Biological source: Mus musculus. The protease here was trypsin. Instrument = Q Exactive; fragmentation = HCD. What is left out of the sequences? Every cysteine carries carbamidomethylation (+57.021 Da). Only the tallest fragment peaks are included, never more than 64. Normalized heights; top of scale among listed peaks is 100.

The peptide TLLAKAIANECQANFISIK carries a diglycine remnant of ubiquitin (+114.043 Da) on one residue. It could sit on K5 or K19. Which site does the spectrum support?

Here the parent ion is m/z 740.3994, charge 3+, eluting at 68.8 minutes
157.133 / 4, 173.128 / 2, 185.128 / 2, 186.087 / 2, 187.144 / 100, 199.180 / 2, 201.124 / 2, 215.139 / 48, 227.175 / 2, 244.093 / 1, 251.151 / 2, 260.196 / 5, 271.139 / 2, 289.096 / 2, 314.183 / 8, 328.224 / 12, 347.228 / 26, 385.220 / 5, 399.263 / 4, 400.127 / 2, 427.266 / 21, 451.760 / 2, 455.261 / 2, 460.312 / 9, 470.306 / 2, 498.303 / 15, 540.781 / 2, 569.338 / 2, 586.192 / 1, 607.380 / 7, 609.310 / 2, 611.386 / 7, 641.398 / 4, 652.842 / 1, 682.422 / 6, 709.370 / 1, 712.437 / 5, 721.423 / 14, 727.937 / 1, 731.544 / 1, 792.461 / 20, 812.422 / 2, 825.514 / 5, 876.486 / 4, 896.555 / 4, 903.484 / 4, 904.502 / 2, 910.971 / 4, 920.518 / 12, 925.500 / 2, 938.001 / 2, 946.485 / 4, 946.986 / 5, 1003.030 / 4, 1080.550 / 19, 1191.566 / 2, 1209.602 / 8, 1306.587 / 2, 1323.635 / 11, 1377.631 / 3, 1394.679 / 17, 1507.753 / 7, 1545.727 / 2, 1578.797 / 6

Ion evidence (y3 at 347.228, y7 at 792.461 and y9 at 1080.550) fits K5, not K19. The modification lies on K5, hence TLLAK[GG]AIANECQANFISIK.

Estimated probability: 99%
Assignments:
- 260.196: y2
- 347.228: y3
- 460.312: y4
- 607.380: y5
- 721.423: y6
- 792.461: y7
- 920.518: y8
- 1080.550: y9
- 540.781: y9^2
- 1209.602: y10
- 1323.635: y11
- 1394.679: y12
- 1507.753: y13
- 1578.797: y14
- 910.971: y15^2
- 946.485: y16^2
- 1003.030: y17^2
- 215.139: b2
- 328.224: b3
- 399.263: b4
- 641.398: b5
- 712.437: b6
- 825.514: b7
- 896.555: b8
- 903.484: y8-NH3
- 451.760: y8-H2O^2
- 1191.566: y10-H2O
- 1377.631: y12-NH3
- 187.144: a2
- 157.133: internal-LA-CO
- 173.128: internal-IS-CO
- 185.128: internal-LA
- 186.087: internal-AN
- 199.180: internal-LL-CO
- 201.124: internal-IS
- 227.175: internal-LL
- 244.093: internal-NE
- 289.096: internal-CQ
- 314.183: internal-AK[GG]
- 385.220: internal-AK[GG]A
- 427.266: internal-LAK[GG]
- 498.303: internal-LAK[GG]A
- 946.986: y16^2 isotope